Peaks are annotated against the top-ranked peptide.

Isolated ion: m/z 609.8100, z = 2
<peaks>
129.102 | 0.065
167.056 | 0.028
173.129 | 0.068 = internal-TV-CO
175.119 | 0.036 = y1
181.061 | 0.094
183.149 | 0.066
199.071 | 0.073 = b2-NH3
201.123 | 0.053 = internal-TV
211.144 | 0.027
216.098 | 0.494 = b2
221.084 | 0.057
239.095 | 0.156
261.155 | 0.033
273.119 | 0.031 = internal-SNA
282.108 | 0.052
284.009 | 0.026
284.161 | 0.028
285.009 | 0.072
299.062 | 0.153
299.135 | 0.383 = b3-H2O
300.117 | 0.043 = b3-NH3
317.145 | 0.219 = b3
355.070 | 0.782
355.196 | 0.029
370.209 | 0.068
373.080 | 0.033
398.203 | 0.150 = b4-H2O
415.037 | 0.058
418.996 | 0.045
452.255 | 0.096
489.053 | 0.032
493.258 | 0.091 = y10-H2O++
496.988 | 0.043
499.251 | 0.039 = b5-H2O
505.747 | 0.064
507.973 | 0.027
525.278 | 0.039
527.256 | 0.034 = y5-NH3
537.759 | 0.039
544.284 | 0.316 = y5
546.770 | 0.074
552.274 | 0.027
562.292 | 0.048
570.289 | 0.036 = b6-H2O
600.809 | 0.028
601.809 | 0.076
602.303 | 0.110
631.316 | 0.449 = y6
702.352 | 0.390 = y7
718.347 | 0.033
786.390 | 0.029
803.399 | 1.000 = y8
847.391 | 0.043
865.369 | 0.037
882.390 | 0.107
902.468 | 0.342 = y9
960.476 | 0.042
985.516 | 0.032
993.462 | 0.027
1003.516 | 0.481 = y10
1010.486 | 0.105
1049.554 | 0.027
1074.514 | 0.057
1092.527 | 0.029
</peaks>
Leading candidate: SQTVTASPSNAR (99%)
Mods: none | Precursor mass error: +4.4 ppm | Matched intensity: 60% | Source protein: Trem-like transcript 2 protein (TREML2, Q5T2D2) | Position in protein: 208-219 | Species: Homo sapiens | Measured neutral mass: 1217.605 Da | Stretches of unproven order: S1-Q2, P8-A11

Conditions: The sample derives from Homo sapiens. The spectra were recorded with HCD fragmentation.